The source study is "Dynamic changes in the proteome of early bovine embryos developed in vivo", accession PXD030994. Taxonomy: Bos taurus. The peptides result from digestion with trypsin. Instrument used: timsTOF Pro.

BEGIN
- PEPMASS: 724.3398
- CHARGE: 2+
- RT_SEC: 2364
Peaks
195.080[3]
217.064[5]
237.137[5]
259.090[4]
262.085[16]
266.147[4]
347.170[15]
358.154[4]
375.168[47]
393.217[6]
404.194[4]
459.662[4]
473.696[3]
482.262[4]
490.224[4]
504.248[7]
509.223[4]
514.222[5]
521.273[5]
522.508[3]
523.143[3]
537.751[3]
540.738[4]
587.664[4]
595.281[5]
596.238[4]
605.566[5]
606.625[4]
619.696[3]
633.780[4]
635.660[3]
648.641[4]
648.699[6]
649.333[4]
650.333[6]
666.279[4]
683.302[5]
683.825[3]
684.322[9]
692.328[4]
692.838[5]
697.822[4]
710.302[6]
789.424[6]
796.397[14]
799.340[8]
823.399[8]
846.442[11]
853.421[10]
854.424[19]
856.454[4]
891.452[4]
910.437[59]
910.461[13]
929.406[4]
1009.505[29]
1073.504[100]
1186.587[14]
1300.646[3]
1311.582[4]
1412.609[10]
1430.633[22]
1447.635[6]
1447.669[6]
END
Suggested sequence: M(+15.99)NIYGGFQQM(+15.99)VK - 0.99
PTMs: oxidation on M1 and oxidation on M10 | Chemical formula: C63H98N16O19S2 | Precursor error: +1.0 ppm | Matched intensity: 59% | Bond coverage: 8 of 11 | From protein: Mitochondrial adenyl nucleotide antiporter SLC25A24 (SLC25A24, A5PJZ1) | Location: 232-243 | Taxon: Bos taurus | Residues whose order the peaks leave open: M1-N2, M10-K12
Peaks accounted for:
m/z 1073.504: y9
m/z 910.437: y8
m/z 375.168: b3
m/z 1009.505: y9-64
m/z 262.085: b2
m/z 347.170: a3
m/z 1186.587: y10
m/z 796.397: y6
m/z 846.442: y8-64
m/z 853.421: y7
m/z 799.340: b7
m/z 504.248: y4-17
m/z 1447.669: p
m/z 393.217: y3
m/z 789.424: y7-64
m/z 521.273: y4
m/z 404.194: FQQ internal
m/z 649.333: y5